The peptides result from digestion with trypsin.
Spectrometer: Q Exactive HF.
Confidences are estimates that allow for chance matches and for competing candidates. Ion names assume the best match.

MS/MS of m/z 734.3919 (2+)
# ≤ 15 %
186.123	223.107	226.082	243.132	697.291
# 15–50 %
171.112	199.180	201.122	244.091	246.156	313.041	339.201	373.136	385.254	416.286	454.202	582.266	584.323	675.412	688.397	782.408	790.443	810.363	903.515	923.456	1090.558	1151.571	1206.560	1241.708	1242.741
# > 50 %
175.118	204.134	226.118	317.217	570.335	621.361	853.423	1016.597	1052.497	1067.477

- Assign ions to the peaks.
  y2 +GK 204.134; y3 +I 317.217; y4 +V 416.286; b5 454.202; b6 +Q 582.266; b7 +D 697.291; b8 +I 810.363; b9 +L 923.456; b10 +E 1052.497; b11 +V 1151.571; y2-H2O 186.123

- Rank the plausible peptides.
  TGSHAQDILEVIGK (firm, 99%)

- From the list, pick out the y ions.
  y2, y3 and y4.

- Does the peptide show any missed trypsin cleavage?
  Zero.